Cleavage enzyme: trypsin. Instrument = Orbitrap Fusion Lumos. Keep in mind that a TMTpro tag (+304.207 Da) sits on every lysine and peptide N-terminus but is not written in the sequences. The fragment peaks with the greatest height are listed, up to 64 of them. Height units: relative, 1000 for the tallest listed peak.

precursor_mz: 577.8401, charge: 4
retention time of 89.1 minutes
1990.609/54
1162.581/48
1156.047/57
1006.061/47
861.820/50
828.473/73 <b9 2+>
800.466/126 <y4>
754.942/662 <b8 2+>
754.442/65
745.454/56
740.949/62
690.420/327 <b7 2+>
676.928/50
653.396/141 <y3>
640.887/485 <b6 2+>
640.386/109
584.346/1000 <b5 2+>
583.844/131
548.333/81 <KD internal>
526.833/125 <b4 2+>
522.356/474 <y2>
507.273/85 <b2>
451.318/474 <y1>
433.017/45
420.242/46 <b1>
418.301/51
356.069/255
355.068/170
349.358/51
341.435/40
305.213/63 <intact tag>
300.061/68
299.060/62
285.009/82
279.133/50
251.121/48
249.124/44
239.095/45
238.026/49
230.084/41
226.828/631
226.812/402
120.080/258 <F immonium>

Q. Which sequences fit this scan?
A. {"DSLKDLVEFMAK": "near certain, 99%"}

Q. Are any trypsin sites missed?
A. The missed-cleavage count is 1, with no cut after K4.

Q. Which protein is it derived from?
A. RNA-binding protein KhpA (khpA, Q6ML95), residues 6 to 17.

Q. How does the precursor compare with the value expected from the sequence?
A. Compared with the calculated m/z (577.8405), the error amounts to -0.7 ppm.